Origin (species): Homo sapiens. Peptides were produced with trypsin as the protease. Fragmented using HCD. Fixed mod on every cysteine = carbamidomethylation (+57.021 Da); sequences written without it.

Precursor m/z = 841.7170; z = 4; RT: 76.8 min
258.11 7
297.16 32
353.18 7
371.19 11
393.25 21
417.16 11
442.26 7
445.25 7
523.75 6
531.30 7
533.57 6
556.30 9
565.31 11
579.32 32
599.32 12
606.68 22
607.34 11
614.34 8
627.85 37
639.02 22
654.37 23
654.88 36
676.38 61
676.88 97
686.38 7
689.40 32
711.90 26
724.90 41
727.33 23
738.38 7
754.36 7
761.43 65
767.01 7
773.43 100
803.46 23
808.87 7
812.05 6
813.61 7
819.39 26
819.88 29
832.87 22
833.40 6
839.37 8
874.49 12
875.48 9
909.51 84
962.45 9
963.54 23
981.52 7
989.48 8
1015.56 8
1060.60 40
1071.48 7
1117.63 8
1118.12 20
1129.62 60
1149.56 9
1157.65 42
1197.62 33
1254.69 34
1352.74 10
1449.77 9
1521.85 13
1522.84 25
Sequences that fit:
* DHRPALLPTQPPVVPQAPPPPPPPPQQQPIR at M+1 | probable
Modified residues: none; Elemental formula: C155H244N44O40; Explained intensity: 64%; Backbone bonds with an ion: 11 of 30
Fragment ions:
297.16: internal-PQA
393.25: internal-PPVV
556.30: b10-H2O 2+
565.31: b10 2+
579.32: y10 2+
606.68: b17 3+
627.85: y11 2+
639.02: b18 3+
676.38: y12 2+
676.88: y12 2+ 13C
711.90: b13 2+
724.90: y13 2+
761.43: b14 2+
773.43: y14 2+
803.46: b7
909.51: b17 2+
963.54: y8
1060.60: y9
1117.63: y21 2+
1129.62: b10
1157.65: y10
1254.69: y11
1352.74: b26-H2O 2+
1521.85: b14